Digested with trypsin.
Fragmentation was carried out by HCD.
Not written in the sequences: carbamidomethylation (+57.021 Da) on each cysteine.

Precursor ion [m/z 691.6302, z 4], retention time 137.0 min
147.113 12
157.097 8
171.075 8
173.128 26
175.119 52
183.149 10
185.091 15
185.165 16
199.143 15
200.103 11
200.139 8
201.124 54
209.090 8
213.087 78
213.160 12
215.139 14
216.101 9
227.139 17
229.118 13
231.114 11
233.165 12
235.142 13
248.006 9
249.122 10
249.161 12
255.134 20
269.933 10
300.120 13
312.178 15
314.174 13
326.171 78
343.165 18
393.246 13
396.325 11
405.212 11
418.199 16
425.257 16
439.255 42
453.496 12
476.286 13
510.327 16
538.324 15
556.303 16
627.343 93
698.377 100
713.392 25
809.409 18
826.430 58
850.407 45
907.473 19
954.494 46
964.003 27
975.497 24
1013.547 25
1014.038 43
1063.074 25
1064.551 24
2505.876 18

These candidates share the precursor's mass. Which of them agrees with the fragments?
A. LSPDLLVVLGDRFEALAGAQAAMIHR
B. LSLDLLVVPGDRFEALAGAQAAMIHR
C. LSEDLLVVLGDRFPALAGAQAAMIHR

A (LSPDLLVVLGDRFEALAGAQAAMIHR).

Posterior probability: 0.99
Peak identities:
175.119: y1
312.178: y2
425.257: y3
556.303: y4
627.343: y5
314.174: y5++
698.377: y6
826.430: y7
954.494: y9
964.003: y18++
1013.547: y19++
1063.074: y20++
201.124: b2
809.409: y7-NH3
405.212: y7-NH3++
173.128: a2
157.097: internal SP-CO
185.091: internal SP
185.165: internal LV-CO
199.143: internal VV
200.103: internal AQ
213.087: internal PD
213.160: internal LV
229.118: internal DL
300.120: internal SPD
326.171: internal PDL
439.255: internal PDLL
538.324: internal PDLLV